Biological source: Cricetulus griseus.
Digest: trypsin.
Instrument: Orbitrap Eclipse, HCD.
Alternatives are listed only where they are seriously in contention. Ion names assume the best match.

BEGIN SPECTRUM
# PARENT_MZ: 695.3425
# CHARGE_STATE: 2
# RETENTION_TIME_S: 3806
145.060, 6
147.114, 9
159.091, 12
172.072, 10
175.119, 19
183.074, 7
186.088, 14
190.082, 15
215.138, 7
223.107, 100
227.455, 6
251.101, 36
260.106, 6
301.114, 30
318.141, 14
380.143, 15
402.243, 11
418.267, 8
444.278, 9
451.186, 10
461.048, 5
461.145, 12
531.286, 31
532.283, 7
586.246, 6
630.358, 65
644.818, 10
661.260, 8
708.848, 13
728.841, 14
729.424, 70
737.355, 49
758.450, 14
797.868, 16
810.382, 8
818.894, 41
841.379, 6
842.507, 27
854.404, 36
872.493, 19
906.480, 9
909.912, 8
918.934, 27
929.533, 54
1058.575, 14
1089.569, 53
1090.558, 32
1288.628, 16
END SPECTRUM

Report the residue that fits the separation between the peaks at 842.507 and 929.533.
The gap amounts to 87.026; the matching residue is serine (S) at residue mass 87.032.

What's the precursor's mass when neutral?
Result 1388.670 Da; calc: (m/z − 1.00728) × 2.

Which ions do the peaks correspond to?
175.119 is y1 +R; 402.243 is y3 +QV; 531.286 is y4 +E; 630.358 is y5 +V; 729.424 is y6 +V; 842.507 is y7 +L; 929.533 is y8 +S; 1089.569 is y9 +C(cam); 301.114 is b3 +DGQ; 461.145 is b4 +C(cam); 661.260 is b6 +SL; 841.379 is b8-18; 145.060 is a2

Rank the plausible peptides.
DGQC(cam)SLVVEQVR
Reliability: 0.99
Other contenders: -

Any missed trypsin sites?
No missed sites.